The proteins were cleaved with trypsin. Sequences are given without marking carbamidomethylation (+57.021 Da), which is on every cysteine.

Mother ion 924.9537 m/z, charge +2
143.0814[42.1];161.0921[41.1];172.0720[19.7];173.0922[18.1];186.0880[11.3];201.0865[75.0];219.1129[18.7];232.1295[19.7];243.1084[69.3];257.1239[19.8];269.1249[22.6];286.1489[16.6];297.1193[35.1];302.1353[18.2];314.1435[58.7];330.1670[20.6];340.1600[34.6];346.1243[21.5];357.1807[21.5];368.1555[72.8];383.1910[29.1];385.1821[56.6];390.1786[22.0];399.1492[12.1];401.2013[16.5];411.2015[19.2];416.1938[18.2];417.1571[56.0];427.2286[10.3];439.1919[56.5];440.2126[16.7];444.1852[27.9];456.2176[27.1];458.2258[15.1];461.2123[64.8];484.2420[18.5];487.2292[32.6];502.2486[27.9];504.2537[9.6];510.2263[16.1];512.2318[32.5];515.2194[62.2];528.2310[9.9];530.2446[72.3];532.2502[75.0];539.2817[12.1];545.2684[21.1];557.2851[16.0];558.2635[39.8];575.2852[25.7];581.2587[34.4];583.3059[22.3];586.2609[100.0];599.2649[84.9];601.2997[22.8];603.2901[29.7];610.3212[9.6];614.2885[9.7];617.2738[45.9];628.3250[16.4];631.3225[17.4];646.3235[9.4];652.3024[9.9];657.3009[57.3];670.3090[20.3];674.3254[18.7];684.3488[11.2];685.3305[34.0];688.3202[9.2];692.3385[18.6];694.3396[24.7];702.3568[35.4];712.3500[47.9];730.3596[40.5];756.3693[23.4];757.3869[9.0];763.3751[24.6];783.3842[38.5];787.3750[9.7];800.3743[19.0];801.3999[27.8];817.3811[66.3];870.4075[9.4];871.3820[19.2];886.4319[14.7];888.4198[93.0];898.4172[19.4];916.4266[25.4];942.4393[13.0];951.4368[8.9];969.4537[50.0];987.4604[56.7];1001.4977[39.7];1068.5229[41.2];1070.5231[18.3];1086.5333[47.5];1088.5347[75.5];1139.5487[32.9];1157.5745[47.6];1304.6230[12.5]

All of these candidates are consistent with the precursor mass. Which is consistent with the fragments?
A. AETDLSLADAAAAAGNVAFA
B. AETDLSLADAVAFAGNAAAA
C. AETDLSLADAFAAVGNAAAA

Candidate B.

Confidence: 98%
Assignments: {"y2-18": 143.0814, "y2": 161.0921, "a2": 173.0922, "b2": 201.0865, "y3": 232.1295, "internal AGN": 243.1084, "internal NAA": 257.1239, "b3": 302.1353, "internal AGNA": 314.1435, "internal TDL": 330.1670, "internal ETD": 346.1243, "internal FAGN": 390.1786, "b4-18": 399.1492, "b4": 417.1571, "a5": 502.2486, "b5-18": 512.2318, "b5": 530.2446, "y7": 545.2684, "b6-18": 599.2649, "b6": 617.2738, "y8": 692.3385, "b7-18": 712.3500, "b7": 730.3596, "y9": 763.3751, "b8-18": 783.3842, "b8": 801.3999, "b9-18": 898.4172, "b9": 916.4266, "b10-18": 969.4537, "b10": 987.4604, "b11-18": 1068.5229, "b11": 1086.5333, "b12-18": 1139.5487, "b12": 1157.5745, "b13": 1304.6230}